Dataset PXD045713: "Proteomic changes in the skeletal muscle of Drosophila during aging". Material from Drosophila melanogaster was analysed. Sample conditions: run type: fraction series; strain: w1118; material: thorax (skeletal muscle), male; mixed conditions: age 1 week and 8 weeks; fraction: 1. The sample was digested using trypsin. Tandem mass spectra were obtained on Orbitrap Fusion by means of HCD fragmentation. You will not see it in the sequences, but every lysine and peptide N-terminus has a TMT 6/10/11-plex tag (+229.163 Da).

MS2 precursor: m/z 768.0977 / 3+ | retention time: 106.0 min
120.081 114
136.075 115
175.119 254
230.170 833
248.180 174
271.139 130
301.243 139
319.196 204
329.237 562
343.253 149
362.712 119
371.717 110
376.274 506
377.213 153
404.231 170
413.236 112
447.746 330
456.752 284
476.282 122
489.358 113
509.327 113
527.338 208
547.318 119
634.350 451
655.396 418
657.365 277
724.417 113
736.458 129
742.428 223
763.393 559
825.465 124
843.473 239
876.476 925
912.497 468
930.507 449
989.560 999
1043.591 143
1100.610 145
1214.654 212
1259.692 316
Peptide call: VPTQSTSIGNVILESAVTTR [0.99]
Modified residues: only the fixed ones; Chemical formula: C96[13C]4H173N26[15N]O34; Error: -1.3 ppm; Matched intensity: 74%; Bonds covered: 17 of 19; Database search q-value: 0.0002; Protein match: Terribly reduced optic lobes, isoform BD (trol, A0ACD4DAU3); Location: 2569-2588; Precursor neutral mass: 2301.271 Da
Labelled peaks:
175.119 y1+
377.213 y3+
476.282 y4+
547.318 y5+
634.350 y6+
763.393 y7+
876.476 y8+
989.560 y9+
1259.692 y12+
329.237 b1+
527.338 b3+
655.396 b4+
742.428 b5+
843.473 b6+
930.507 b7+
1043.591 b8+
1100.610 b9+
1214.654 b10+
509.327 b3-H2O+
724.417 b5-H2O+
825.465 b6-H2O+
912.497 b7-H2O+
301.243 a1+
271.139 internal GNV
230.170 whole tag